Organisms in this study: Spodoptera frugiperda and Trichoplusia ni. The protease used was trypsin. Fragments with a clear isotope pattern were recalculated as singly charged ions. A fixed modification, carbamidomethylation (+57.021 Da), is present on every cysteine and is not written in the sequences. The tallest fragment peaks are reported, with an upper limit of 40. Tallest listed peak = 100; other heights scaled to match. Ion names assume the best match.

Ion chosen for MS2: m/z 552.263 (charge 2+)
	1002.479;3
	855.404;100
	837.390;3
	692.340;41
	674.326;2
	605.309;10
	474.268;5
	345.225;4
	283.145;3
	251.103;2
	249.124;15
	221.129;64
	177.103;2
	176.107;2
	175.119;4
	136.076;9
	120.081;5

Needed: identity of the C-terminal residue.
That is arginine (R).

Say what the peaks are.
175.119 y1 +R, 345.225 y3 +AV, 474.268 y4 +E, 605.309 y5 +M, 692.340 y6 +S, 855.404 y7 +Y, 1002.479 y8 +F, 249.124 b2 +TF, 674.326 y6-18, 837.390 y7-18, 221.129 a2, 251.103 internal YS, 120.081 imm F, 136.076 imm Y

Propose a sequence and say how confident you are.
TFYSMEAVR (99%)

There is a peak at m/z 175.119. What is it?
Identity of m/z 175.119: y1 - the last residue (R), charge 1+.